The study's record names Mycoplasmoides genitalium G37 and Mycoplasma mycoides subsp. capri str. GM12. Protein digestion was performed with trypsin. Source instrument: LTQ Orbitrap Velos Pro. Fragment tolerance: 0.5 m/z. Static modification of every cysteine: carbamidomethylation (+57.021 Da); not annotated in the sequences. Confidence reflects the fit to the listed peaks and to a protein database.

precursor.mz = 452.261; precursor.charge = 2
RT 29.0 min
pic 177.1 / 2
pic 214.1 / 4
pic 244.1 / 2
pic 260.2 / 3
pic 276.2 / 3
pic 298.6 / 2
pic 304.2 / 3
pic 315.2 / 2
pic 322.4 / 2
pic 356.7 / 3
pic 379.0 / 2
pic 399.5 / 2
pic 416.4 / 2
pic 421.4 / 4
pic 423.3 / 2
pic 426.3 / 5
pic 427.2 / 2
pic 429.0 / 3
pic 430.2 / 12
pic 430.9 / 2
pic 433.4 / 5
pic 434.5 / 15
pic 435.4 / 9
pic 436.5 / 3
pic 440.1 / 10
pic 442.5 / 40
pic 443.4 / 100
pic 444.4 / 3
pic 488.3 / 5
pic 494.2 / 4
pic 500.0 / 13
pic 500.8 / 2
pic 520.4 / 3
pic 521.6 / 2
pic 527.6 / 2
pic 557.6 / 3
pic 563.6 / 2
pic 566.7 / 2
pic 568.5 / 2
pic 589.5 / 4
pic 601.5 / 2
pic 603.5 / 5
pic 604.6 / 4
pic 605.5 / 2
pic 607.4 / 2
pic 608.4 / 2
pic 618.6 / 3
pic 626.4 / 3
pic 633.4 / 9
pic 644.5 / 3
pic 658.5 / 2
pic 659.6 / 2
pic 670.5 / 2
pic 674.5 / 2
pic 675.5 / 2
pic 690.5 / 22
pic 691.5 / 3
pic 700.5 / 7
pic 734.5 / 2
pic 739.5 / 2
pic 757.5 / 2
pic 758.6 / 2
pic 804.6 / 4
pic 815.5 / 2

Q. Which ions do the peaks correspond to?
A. 443.4 [p-H2O++], 690.5 [y6+], 589.5 [y5+], 804.6 [y7+], 644.5 [b6+], 691.5 [y6+ isotope], 260.2 [y2+], 626.4 [b6-H2O+], 416.4 [b4+]

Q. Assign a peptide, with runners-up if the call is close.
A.
1) VNTTVEIK (confidence 98%)

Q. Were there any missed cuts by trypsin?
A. No site was missed.

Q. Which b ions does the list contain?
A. b4 and b6.